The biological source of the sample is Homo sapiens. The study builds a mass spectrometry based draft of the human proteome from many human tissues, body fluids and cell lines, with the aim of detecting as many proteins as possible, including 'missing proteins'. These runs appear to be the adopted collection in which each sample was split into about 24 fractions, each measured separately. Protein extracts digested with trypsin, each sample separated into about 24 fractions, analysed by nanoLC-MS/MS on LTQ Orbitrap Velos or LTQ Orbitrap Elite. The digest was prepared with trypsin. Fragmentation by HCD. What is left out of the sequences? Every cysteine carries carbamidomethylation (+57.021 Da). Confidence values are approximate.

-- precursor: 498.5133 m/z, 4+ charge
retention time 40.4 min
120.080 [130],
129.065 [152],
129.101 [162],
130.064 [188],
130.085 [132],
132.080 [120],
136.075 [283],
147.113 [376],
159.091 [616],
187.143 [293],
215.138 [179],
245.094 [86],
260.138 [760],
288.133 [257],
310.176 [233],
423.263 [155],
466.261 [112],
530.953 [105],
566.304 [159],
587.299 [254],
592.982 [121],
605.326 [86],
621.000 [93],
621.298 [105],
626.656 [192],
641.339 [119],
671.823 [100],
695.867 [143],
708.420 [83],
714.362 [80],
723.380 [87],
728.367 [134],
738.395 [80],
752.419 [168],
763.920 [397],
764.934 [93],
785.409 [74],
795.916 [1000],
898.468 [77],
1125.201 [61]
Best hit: ITWSIIREHM(ox)GDILYK
Certainty: 0.99
Error: -5.3 ppm
Source protein: V-type proton ATPase catalytic subunit A (ATP6V1A, P38606)
Protein positions: 565-580
Organism: Homo sapiens
Stretches of unproven order: S4-I5, I6-D12
Assigned peaks: y(1)-H2O = 129.101; y(1)-NH3 = 130.085; immonium Y = 136.075; y(1) = 147.113; immonium W = 159.091; a(2) = 187.143; b(2) = 215.138; internal TW-CO = 260.138; internal TW = 288.133; y(2) = 310.176; y(3) = 423.263; y(13)+++ = 530.953; y(14)+++ = 592.982; y(15)+++ = 626.656; y(11)++ = 695.867; b(12)++ = 728.367; y(13)-CH4SO++ = 763.920; y(13)++ = 795.916